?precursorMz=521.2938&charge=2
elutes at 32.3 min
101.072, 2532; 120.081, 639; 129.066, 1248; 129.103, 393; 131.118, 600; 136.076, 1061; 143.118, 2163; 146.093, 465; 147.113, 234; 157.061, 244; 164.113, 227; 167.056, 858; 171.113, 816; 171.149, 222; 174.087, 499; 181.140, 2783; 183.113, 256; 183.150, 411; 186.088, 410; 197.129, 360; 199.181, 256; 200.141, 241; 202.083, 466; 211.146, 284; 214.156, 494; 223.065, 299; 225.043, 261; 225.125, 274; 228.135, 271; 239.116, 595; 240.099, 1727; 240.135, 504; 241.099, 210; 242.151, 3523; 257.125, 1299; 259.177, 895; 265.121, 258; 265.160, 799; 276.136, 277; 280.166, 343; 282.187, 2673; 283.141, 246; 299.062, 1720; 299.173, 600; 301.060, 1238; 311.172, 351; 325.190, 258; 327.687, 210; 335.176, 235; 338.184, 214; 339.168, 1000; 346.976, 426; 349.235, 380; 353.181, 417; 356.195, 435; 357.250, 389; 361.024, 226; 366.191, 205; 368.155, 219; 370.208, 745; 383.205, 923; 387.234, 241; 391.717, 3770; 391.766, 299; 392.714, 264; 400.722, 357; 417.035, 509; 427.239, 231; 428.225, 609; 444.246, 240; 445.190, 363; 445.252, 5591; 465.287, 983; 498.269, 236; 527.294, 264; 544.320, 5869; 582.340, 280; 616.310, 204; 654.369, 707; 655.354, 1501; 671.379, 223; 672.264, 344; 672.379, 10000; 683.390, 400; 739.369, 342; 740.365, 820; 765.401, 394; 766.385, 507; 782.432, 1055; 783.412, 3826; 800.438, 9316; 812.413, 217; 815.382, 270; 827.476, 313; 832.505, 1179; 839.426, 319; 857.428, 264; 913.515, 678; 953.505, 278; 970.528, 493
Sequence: AGIQQVYTR[Label:13C(6)]
Confidence: 99%
Mods: a heavy SILAC label on R9
Elemental formula: C39[13C]6H74N14O14
Error: +1.9 ppm
Share of listed intensity explained: 69%
From protein: Cullin-1 (CUL1, Q13616)
Taxon: Homo sapiens
Order taken from the database: A1-G2
Annotation: 181.140 y1 +R[Label:13C(6)], 282.187 y2 +T, 445.252 y3 +Y, 544.320 y4 +V, 672.379 y5 +Q, 800.438 y6 +Q, 400.722 y6^2+, 913.515 y7 +I, 129.066 b2 +AG, 242.151 b3 +I, 370.208 b4 +Q, 498.269 b5 +Q, 164.113 y1-17, 265.160 y2-17, 427.239 y3-18, 428.225 y3-17, 527.294 y4-17, 654.369 y5-18, 655.354 y5-17, 327.687 y5-18^2+, 782.432 y6-18, 783.412 y6-17, 391.717 y6-18^2+, 353.181 b4-17, 101.072 a2, 214.156 a3, 143.118 internal GI-28, 171.113 internal GI, 200.141 internal QV-28, 228.135 internal QV, 257.125 internal QQ, 265.121 internal YT, 299.173 internal GIQ, 356.195 internal QQV, 136.076 immonium Y

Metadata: Sample species: Homo sapiens. Recorded for this sample: strain: MKN-74; material: cells; health: stomach cancer; fraction: fraction 7. The enzyme used for digestion was trypsin. These are HCD spectra acquired on Q Exactive.